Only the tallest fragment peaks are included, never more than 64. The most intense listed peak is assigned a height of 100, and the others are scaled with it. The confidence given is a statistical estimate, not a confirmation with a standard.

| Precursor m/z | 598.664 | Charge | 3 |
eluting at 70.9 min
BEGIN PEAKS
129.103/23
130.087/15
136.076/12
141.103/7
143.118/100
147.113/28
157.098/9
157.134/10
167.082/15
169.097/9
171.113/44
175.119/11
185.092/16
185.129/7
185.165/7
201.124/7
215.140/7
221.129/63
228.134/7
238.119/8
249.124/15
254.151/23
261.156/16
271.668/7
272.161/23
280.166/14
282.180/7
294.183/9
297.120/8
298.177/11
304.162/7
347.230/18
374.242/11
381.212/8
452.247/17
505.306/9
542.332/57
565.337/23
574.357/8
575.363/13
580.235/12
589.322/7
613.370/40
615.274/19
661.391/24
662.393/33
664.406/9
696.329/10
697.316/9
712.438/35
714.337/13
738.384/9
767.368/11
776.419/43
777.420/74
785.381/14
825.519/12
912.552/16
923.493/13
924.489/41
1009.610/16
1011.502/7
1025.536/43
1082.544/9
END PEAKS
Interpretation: QGQETAVAPSLVAPALNK (99%)
Modified residues: none
Chemical formula: C78H132N22O26
Share of listed intensity explained: 39%
Bond coverage: 11 of 17
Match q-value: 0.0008
Protein's organism: Homo sapiens
Neutral mass: 1792.970 Da
Residues the ladder does not order: Q1-A6, P14-A15
Fragment assignments: 129.103 is y1-H2O, 130.087 is y1-NH3, 147.113 is y1, 254.151 is int TAV-H2O, 261.156 is y2, 271.668 is y5(2+), 272.161 is int TAV, 280.166 is int PSL-H2O, 282.180 is int PAL, 297.120 is b3-NH3, 298.177 is int PSL, 374.242 is y3, 505.306 is y10(2+), 542.332 is y5, 565.337 is int PSLVAP, 613.370 is y6, 615.274 is b6, 696.329 is b7-H2O, 697.316 is b7-NH3, 712.438 is y7, 714.337 is b7, 767.368 is b8-H2O, 785.381 is b8, 825.519 is y8, 912.552 is y9, 1009.610 is y10, 1082.544 is b11

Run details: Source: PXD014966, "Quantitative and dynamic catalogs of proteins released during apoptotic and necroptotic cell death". Taxon: Homo sapiens. Sample details: time: 3 h; method: label-free. The proteins underwent trypsin digestion. The data were collected using HCD fragmentation.